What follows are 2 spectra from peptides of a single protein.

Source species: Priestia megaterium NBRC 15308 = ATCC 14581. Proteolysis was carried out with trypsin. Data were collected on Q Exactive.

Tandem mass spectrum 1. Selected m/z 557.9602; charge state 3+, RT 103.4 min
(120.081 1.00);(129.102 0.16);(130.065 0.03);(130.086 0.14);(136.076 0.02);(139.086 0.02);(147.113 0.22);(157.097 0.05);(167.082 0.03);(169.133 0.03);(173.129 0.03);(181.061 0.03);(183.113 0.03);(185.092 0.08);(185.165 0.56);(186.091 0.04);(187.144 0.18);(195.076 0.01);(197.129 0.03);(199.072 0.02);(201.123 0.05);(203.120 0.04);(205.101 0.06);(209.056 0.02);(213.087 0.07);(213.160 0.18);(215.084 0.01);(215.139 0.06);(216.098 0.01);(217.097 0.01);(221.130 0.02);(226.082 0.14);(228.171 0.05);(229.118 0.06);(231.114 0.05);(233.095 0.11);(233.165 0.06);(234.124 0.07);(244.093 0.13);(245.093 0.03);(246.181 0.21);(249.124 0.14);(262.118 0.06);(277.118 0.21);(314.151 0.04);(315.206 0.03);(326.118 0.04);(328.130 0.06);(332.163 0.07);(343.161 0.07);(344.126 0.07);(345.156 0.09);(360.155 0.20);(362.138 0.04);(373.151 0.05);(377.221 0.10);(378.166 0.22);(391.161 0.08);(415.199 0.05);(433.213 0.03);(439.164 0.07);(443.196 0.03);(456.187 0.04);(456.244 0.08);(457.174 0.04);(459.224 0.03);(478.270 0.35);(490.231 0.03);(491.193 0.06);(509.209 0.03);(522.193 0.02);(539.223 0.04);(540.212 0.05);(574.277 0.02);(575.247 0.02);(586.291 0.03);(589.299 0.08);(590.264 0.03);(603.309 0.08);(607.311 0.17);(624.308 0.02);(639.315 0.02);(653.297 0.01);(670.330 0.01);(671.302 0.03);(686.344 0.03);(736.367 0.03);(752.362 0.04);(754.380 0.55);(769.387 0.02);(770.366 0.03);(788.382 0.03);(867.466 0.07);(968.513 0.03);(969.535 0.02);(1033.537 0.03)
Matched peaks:
- 147.11: y1 +K
- 246.18: y2 +V
- 377.22: y3 +M
- 478.27: y4 +T
- 607.31: y5 +E
- 754.38: y6 +F
- 867.47: y7 +I
- 968.51: y8 +T
- 213.16: b2 +LV
- 456.24: b4 +EN
- 603.31: b5 +F
- 129.10: y1-H2O
- 130.09: y1-NH3
- 228.17: y2-H2O
- 589.30: y5-H2O
- 736.37: y6-H2O
- 586.29: b5-NH3
- 686.34: b6-H2O
- 788.38: b7-NH3
- 185.17: a2
- 187.14: int. TI-CO
- 197.13: int. TI-H2O
- 201.12: int. VE-CO
- 205.10: int. TM-CO
- 215.08: int. TM-H2O
- 215.14: int. TI
- 216.10: int. EN-CO
- 221.13: int. FT-CO
- 226.08: int. EN-H2O
- 229.12: int. VE
- 231.11: int. FT-H2O
- 233.10: int. TM
- 234.12: int. NF-CO
- 244.09: int. EN
- 249.12: int. FT
- 262.12: int. NF
- 277.12: int. FE
- 314.15: int. TMV-H2O
- 332.16: int. TMV
- 343.16: int. VEN
- 344.13: int. ETM-H2O
- 360.16: int. FET-H2O
- 362.14: int. ETM
- 373.15: int. ENF-H2O
- 378.17: int. FET
- 391.16: int. ENF
- 490.23: int. VENF
- 509.21: int. FETM
- 120.08: immonium F
Ranking:
#1 LVENFTTIFETMVK (prob. 0.99)

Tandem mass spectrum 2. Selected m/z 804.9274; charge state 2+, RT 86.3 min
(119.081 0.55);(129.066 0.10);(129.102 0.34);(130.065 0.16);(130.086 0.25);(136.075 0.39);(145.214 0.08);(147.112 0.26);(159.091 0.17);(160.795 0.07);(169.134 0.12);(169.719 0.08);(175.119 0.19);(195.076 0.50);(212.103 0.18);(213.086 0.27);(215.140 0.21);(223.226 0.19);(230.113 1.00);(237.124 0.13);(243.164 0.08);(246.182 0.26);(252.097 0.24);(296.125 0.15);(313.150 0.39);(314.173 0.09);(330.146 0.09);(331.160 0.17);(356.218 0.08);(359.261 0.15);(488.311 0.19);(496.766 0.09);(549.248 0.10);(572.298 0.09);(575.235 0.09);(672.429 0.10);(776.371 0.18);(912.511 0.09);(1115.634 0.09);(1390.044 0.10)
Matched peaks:
- 147.11: y1 +K
- 246.18: y2 +V
- 359.26: y3 +L
- 488.31: y4 +E
- 672.43: y6 +AI
- 1115.63: y10
- 230.11: b2 +TQ
- 331.16: b3 +T
- 129.10: y1-H2O
- 130.09: y1-NH3
- 912.51: y8-NH3
- 212.10: b2-H2O
- 213.09: b2-NH3
- 313.15: b3-H2O
- 314.17: int. EAI
- 356.22: int. IEL
- 136.08: immonium Y
Ranking:
#1 TQTYSVQEAIELVK (prob. 0.99)

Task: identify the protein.
Large ribosomal subunit protein uL1 (rplA, A0A0B6AP25).

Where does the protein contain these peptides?
TQTYSVQEAIELVK (18-31), LVENFTTIFETMVK (185-198).

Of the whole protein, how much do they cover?
28 of the 231 residues, or 12%.